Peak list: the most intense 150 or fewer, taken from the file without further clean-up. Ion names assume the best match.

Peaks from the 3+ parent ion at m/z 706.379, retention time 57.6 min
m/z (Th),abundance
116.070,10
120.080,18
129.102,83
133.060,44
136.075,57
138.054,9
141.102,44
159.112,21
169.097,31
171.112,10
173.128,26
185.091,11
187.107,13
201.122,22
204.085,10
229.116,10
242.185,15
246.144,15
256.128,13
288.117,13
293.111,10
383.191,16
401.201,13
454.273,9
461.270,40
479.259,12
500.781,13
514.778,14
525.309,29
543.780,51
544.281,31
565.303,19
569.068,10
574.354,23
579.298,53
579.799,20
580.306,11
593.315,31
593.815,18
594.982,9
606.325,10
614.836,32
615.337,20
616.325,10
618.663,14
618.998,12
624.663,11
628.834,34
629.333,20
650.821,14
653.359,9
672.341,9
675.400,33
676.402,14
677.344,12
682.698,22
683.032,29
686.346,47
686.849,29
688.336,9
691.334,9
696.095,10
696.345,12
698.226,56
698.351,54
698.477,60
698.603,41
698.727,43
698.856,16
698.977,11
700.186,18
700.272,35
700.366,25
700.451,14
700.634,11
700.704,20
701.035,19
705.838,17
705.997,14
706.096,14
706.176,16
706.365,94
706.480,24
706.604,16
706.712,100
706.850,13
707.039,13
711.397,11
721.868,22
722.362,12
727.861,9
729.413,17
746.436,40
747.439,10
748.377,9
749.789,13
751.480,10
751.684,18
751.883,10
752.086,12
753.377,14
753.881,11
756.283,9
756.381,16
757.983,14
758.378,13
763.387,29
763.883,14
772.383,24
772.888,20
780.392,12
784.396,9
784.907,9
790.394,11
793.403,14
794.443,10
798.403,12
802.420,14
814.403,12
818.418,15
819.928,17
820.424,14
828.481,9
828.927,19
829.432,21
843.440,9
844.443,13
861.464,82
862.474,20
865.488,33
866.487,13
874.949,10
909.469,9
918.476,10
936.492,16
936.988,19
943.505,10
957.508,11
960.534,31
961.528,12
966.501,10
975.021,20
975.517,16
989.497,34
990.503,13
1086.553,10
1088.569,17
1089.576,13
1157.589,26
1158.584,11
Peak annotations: 133.060 y1+, 246.144 y2+, 461.270 y4+, 574.354 y5+, 675.400 y6+, 746.436 y7+, 861.464 y8+, 960.534 y9+, 748.377 y13++, 975.021 y17++, 682.698 y18+++, 169.097 b2+, 256.128 b3+, 525.309 b5+, 865.488 b8+, 514.778 b9++, 1157.589 b10+, 579.298 b10++, 628.834 b11++, 686.346 b12++, 721.868 b13++, 772.383 b14++, 828.927 b15++, 936.492 b17++, 229.116 y2-NH3+, 729.413 y7-NH3+, 844.443 y8-NH3+, 943.505 y9-NH3+, 966.501 y17-NH3++, 677.344 b12-H2O++, 763.387 b14-H2O++, 819.928 b15-H2O++, 141.102 a2+, 700.366 prec-H2O+++, 173.128 internal-SL-CO, 185.091 internal-PS, 201.122 internal-SL, 242.185 internal-LK, 288.117 internal-DAT, 293.111 internal-YE, 401.201 internal-DATL, 454.273 internal-PSLR, 136.075 immonium Y, 579.799 b10++ M+1, 629.333 b11++ M+1, 676.402 y6+ M+1, 683.032 y18+++ M+1, 686.849 b12++ M+1, 700.704 prec-H2O+++ M+1, 701.035 prec-H2O+++ M+2, 747.439 y7+ M+1, 763.883 b14-H2O++ M+1, 772.888 b14++ M+1, 820.424 b15-H2O++ M+1, 829.432 b15++ M+1, 862.474 y8+ M+1, 866.487 b8+ M+1, 936.988 b17++ M+1, 975.517 y17++ M+1, 1158.584 b10+ M+1
Candidate: APSLRPKDYEVDATLKSLN
Match probability: 99%
Mods: none; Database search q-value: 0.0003; Source protein: Collagen alpha-2(I) chain (COL1A2, P08123); Residues: 1125-1143; Species: Homo sapiens; Observed mass: 2116.115 Da

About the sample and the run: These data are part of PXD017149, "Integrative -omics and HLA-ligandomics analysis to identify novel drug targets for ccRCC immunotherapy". The sample was taken from Homo sapiens. The sample: material: tumor tissue; clinical group: clear cell renal cell carcinoma; extract: HLA class II peptides (Tü39 and L243 immunoprecipitation). No protease step here; the peptides were measured undigested. Spectra were acquired by HCD fragmentation; the instrument was LTQ Orbitrap.